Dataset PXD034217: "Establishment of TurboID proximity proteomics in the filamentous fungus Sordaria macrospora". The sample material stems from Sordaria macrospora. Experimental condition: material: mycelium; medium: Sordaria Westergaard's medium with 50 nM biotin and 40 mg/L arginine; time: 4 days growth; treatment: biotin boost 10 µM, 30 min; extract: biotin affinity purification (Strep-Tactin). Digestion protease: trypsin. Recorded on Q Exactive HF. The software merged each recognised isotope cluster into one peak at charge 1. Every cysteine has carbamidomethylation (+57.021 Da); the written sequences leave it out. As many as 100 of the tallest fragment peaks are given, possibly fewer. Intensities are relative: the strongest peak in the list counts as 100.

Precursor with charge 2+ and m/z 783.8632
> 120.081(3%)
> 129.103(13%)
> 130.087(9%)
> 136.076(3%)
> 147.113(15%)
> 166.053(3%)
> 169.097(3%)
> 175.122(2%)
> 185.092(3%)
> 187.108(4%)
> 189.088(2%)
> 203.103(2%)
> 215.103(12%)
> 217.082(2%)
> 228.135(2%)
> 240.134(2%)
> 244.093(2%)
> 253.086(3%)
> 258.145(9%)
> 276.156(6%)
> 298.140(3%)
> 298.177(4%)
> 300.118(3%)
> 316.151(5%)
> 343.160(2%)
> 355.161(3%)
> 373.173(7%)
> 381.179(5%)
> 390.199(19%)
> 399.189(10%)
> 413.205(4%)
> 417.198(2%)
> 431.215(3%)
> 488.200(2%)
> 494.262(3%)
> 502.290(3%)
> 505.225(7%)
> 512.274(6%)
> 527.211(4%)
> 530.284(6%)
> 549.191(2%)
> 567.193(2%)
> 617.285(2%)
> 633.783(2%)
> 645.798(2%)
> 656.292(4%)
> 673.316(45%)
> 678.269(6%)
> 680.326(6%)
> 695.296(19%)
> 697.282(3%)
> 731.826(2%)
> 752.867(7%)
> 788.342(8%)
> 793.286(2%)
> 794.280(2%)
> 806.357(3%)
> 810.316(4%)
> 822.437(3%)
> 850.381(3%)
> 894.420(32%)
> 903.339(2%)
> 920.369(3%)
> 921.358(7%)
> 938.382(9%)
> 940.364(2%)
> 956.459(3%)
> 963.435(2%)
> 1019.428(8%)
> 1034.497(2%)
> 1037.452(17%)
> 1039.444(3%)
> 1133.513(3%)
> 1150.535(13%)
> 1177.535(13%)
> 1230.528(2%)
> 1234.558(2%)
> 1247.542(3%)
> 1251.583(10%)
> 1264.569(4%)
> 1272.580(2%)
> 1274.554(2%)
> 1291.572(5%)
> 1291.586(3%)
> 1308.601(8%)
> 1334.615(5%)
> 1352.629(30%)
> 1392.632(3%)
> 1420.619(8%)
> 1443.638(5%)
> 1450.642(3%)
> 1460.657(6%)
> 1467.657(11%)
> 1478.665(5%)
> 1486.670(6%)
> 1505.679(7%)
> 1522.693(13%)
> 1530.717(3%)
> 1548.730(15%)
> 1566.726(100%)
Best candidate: VDTTLVQDPADNEK plus a sodium ion in place of a proton (+21.982 Da), site not determined
Conf.: 90%
Protein match: Uncharacterized protein (SMACR_01282, A0A8S8ZXI4); Observed mass: 1565.712 Da
Assignments: 1566.726 precursor | 673.316 y6 | 894.420 b8 | 1352.629 y12 | 390.199 y3 | 1037.452 y9 | 147.113 y1 | 1150.535 y10 | 1177.535 b11 | 129.103 y1-H2O | 215.103 b2 | 1467.657 y13 | 399.189 b4-H2O | 1251.583 y11 | 130.087 y1-NH3 | 938.382 y8 | 258.145 y2-H2O | 1420.619 b13 | 921.358 y8-NH3 | 373.173 y3-NH3 | 505.225 y4 | 276.156 y2 | 530.284 b5 | 512.274 b5-H2O | 1334.615 y12-H2O | 1291.572 b12 | 316.151 b3 | 187.108 a2 | 810.316 y7 | 656.292 y6-NH3 | 527.211 internal PADNE | 298.140 b3-H2O | 1133.513 y10-NH3 | 185.092 internal TT-H2O | 431.215 internal DTTL | 169.097 internal PA | 1392.632 a13 | 1450.642 y13-NH3 | 502.290 a5 | 920.369 y8-H2O | 488.200 y4-NH3 | 1274.554 b12-NH3 | 417.198 b4 | 244.093 internal NE | 617.285 y11-H2O^2 | 217.082 internal DT | 203.103 internal TT | 1234.558 y11-NH3 | 228.135 internal VQ | 189.088 internal DT-CO